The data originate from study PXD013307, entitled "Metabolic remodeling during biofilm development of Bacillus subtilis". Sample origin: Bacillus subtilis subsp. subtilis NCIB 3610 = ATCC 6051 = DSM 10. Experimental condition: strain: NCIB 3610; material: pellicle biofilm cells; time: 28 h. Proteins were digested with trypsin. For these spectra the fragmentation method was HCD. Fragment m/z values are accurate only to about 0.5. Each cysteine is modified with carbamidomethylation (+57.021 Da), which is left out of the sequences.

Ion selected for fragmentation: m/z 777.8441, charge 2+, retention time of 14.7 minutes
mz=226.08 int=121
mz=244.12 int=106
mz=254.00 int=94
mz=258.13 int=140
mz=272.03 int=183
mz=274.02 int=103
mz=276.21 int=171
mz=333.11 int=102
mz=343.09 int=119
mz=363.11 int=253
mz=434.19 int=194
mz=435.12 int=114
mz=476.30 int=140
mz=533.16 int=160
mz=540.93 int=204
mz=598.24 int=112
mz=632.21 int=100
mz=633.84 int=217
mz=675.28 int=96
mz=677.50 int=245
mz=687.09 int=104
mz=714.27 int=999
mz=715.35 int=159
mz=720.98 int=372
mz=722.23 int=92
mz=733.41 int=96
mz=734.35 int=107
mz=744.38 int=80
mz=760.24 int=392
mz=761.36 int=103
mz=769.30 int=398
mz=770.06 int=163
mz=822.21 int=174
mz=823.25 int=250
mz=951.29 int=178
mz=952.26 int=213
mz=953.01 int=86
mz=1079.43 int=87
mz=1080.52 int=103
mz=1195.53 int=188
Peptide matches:
1. DSSADKETSAEASEK (high, 99%)
Theoretical neutral mass: 1553.6693 Da
Backbone bonds with an ion: 6 of 14
Taxon: Bacillus subtilis
Ion assignments: 276.21 = y2 +EK, 363.11 = y3 +S, 434.19 = y4 +A, 822.21 = y8, 951.29 = y9 +E, 1079.43 = y10 +K, 258.13 = y2-H2O, 272.03 = b3-H2O, 343.09 = b4-H2O, 333.11 = a4, 476.30 = y9^2 or b5